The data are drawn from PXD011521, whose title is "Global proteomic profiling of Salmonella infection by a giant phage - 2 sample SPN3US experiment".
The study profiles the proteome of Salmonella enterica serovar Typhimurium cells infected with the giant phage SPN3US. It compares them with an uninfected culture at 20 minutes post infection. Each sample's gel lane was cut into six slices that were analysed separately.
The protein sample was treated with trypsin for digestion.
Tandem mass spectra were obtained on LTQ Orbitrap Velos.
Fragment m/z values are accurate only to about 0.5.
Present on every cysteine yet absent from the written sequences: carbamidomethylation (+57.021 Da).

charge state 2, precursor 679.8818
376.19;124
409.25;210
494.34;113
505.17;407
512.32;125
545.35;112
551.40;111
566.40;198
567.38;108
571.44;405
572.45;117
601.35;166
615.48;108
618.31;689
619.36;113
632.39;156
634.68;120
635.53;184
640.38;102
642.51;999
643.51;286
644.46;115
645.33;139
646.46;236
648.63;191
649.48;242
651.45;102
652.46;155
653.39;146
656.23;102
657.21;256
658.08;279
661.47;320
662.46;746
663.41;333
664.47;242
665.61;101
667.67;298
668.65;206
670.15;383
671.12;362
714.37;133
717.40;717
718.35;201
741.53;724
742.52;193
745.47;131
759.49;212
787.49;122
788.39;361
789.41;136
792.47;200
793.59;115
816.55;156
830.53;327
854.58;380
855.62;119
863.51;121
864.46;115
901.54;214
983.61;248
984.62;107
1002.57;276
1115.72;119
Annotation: y5 (571.44); y6 (642.51); y7 (741.53); y8 (854.58); y9 (983.61); b3 (376.19); b4 (505.17); b5 (618.31); b6 (717.40); b7 (788.39); y5 iso1 (572.45); b5 iso1 (619.36); y6 iso1 (643.51); b6 iso1 (718.35); y7 iso1 (742.52); b7 iso1 (789.41); y8 iso1 (855.62); y9 iso1 (984.62)
Best hit: [+26.0157]-DAYELVAPILTK
Certainty: 0.20
Other candidates: [+26.0157]-DAYELVAPLLTK - 0.20
Measured neutral mass: 1357.749 Da